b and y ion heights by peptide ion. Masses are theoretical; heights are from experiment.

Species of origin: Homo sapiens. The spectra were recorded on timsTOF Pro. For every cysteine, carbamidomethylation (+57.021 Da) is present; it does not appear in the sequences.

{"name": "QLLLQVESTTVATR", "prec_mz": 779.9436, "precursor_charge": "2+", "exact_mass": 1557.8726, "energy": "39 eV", "mz": [355.234, 468.318, 547.320, 596.377, 648.367, 695.445, 735.400, 864.442, 963.511, 1091.569, 1113.615, 1204.653, 1317.737], "height": [62, 59, 51, 57, 37, 37, 46, 100, 62, 43, 21, 41, 44], "assignment": ["b3", "b4", "y5", "b5", "y6", "b6", "y7", "y8", "y9", "y10", "b10", "y11", "y12"]}

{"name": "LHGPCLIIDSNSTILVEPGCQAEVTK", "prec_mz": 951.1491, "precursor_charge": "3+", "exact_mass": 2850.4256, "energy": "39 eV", "mz": [248.160, 347.229, 476.271, 495.240, 559.761, 565.255, 654.324, 665.837, 704.848, 722.379, 761.390, 791.423, 817.932, 835.398, 867.466, 892.419, 904.507, 931.988, 980.514, 989.472, 1106.566, 1118.515, 1217.583, 1272.638, 1330.667], "height": [43, 42, 31, 57, 70, 30, 4, 32, 57, 69, 47, 19, 31, 32, 59, 22, 45, 15, 76, 100, 41, 63, 20, 10, 14], "assignment": ["y2", "y3", "y4", "y9++", "y10++", "b5", "b12++", "y12++", "b13++", "y13++", "b14++", "b7", "b15++", "y7", "b16++", "y8", "b8", "b17++", "b18++", "y9", "b10", "y10", "y11", "y23++", "y12"]}

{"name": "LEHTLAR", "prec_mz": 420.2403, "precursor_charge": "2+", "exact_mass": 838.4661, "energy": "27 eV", "mz": [359.240, 380.193, 460.288, 481.241, 597.347, 726.389], "height": [57, 35, 100, 45, 58, 16], "assignment": ["y3", "b3", "y4", "b4", "y5", "y6"]}

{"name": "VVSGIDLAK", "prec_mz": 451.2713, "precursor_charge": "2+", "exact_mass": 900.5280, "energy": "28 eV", "mz": [218.150, 331.234, 446.261, 559.345, 616.366, 703.398, 802.467], "height": [75, 32, 60, 43, 69, 100, 52], "assignment": ["y2", "y3", "y4", "y5", "y6", "y7", "y8"]}

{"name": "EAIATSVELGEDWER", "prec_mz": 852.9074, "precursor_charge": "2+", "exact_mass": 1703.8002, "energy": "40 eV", "mz": [486.256, 490.241, 573.288, 605.268, 672.356, 791.332, 801.399, 904.416, 914.483, 1033.458, 1132.527, 1219.559, 1320.607, 1391.644], "height": [63, 61, 69, 80, 48, 100, 75, 25, 62, 62, 37, 61, 61, 52], "assignment": ["b5", "y3", "b6", "y4", "b7", "y6", "b8", "y7", "b9", "y8", "y9", "y10", "y11", "y12"]}

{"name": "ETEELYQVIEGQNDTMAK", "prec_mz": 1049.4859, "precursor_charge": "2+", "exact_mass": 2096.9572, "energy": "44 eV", "mz": [218.150, 765.330, 864.388, 893.389, 992.457, 993.431, 1106.515, 1234.584, 1496.705], "height": [100, 79, 55, 68, 60, 65, 50, 85, 10], "assignment": ["y2", "b6", "y8", "b7", "b8", "y9", "y10", "b10", "y13"]}

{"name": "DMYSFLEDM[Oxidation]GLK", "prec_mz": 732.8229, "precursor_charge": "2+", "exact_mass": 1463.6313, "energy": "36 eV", "mz": [410.138, 497.170, 579.281, 708.323, 821.407, 968.476, 1055.508, 1218.571], "height": [82, 36, 61, 100, 81, 41, 39, 61], "assignment": ["b3", "b4", "y5", "y6", "y7", "y8", "y9", "y10"]}

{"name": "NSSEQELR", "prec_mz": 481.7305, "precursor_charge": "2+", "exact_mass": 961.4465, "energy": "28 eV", "mz": [417.246, 545.304, 674.347, 761.379, 848.411], "height": [51, 33, 75, 100, 52], "assignment": ["y3", "y4", "y5", "y6", "y7"]}

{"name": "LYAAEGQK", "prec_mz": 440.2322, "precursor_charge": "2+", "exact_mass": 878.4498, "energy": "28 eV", "mz": [275.171, 277.155, 332.193, 461.235, 532.273, 603.310, 766.373], "height": [64, 66, 87, 83, 96, 100, 46], "assignment": ["y2", "b2", "y3", "y4", "y5", "y6", "y7"]}

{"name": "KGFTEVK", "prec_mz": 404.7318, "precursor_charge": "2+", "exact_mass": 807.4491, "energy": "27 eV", "mz": [246.181, 476.271, 563.282, 623.340, 662.351, 680.361], "height": [71, 36, 100, 92, 44, 72], "assignment": ["y2", "y4", "b5", "y5", "b6", "y6"]}

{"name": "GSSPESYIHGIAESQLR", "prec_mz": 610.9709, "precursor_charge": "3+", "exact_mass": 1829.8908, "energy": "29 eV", "mz": [687.362, 703.373, 800.410, 816.457, 873.479, 1010.538], "height": [88, 54, 100, 60, 42, 52], "assignment": ["y12++", "y6", "y14++", "y7", "y8", "y9"]}